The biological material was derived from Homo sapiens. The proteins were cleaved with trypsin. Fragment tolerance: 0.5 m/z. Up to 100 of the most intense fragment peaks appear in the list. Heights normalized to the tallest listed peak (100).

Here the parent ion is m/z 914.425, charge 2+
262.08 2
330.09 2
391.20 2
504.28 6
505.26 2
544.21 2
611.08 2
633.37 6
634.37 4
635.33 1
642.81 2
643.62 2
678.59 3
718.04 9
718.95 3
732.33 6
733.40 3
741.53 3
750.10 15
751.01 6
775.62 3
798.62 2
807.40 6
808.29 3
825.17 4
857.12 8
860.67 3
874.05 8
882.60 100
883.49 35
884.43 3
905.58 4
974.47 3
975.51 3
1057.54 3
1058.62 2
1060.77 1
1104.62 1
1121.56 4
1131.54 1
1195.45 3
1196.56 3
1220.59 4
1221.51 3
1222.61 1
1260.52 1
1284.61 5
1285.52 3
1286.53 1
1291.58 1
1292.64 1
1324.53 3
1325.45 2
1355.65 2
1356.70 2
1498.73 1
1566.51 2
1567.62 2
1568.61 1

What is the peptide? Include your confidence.
1. DVDE(me)AYM(ox)NKVELESR (good, 90%)

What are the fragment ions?
750.10  y12²⁺
857.12  y14²⁺
807.40  y13²⁺
633.37  y5
504.28  y4
732.33  y6
1284.61  y10
1121.56  y9
905.58  precursor-H2O²⁺
974.47  y8
1195.45  b10
733.40  y6 iso1
1285.52  y10 iso1
1324.53  b11
1196.56  b10 iso1
642.81  y10²⁺
1325.45  b11 iso1
544.21  b5
505.26  y4 iso1
330.09  b3
391.20  y3